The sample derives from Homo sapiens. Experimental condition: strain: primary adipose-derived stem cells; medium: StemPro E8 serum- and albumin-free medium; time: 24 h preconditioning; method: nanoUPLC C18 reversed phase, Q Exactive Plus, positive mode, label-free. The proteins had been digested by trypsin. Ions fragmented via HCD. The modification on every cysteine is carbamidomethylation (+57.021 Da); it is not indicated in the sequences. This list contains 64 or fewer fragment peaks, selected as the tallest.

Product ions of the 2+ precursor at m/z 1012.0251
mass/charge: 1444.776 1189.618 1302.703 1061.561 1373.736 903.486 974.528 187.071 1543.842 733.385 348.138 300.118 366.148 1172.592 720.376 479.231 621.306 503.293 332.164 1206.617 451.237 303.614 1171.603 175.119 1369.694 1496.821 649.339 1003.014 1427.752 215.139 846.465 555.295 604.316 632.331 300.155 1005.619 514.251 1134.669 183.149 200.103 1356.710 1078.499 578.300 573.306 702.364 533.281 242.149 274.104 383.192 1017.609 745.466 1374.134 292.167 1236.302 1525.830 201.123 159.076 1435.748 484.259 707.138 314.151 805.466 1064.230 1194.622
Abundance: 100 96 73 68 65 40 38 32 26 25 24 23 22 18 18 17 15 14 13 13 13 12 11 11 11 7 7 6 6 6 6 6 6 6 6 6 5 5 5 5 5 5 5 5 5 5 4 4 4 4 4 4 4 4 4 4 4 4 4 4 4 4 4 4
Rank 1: FSMLVAAIQSAGLTETLNR selected as M+1 - 90%
Modified residues: none
Formula: C88H148N24O28S
Explained intensity: 77%
Source protein: Transforming growth factor-beta-induced protein ig-h3 (TGFBI, Q15582)
Position in protein: 515-533
Organism: Homo sapiens
Measured neutral mass: 2022.036 Da (M+1 peak)
Marked peaks: 175.119 (y1), 503.293 (y4), 632.331 (y5), 733.385 (y6), 846.465 (y7), 903.486 (y8), 974.528 (y9), 1061.561 (y10), 1189.618 (y11), 1302.703 (y12), 1373.736 (y13), 1444.776 (y14), 1543.842 (y15), 366.148 (b3), 479.231 (b4), 578.300 (b5), 649.339 (b6), 720.376 (b7), 1171.603 (y11-H2O), 1172.592 (y11-NH3), 1356.710 (y13-NH3), 1427.752 (y14-NH3), 1525.830 (y15-H2O), 348.138 (b3-H2O), 702.364 (b7-H2O), 451.237 (a4), 1003.014 (precursor-NH3^2+), 159.076 (internal SA), 215.139 (internal LT), 242.149 (internal IQ), 314.151 (internal SML-H2O), 332.164 (internal SML)